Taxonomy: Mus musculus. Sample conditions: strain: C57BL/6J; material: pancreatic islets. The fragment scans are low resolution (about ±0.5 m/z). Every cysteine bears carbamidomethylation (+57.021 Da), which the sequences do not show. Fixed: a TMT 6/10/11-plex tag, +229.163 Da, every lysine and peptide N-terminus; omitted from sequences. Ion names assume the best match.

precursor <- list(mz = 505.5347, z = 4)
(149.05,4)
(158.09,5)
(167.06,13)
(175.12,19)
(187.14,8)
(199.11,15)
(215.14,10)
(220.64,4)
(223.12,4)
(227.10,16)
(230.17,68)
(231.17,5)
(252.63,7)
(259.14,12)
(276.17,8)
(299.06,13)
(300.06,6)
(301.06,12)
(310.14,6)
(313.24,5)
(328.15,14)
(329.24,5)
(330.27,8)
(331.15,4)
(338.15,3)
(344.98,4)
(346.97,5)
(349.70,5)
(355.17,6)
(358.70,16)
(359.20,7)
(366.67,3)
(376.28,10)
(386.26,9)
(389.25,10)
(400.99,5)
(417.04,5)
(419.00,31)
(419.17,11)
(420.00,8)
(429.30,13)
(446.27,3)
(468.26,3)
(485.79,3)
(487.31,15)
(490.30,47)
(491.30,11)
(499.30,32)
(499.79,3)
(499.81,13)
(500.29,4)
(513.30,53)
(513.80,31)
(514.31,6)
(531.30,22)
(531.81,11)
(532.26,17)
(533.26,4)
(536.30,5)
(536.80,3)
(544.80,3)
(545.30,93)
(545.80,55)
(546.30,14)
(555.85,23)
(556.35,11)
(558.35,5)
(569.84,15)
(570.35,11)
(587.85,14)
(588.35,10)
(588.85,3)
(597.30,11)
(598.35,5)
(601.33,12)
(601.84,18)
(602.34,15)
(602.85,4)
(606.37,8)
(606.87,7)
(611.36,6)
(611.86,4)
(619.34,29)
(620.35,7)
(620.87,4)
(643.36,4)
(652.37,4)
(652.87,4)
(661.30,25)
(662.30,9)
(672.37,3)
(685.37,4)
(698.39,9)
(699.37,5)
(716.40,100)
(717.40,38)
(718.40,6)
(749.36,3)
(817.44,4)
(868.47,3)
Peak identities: y1 +K at 376.28, y4 +IM[Oxidation]T[Phospho] at 817.44, y8²⁺ at 652.37, b2 +KE at 716.40, b2²⁺ at 358.70, b5²⁺ +MEL at 545.30, b6²⁺ +L at 601.84, y2-H3PO4²⁺ at 230.17, y3-H3PO4 at 606.37, b2-H2O at 698.39, b2+i at 717.40
Possible identities:
* KEMELLIM[Oxidation]T[Phospho]K | favoured, 80%
Precursor neutral mass: 2018.110 Da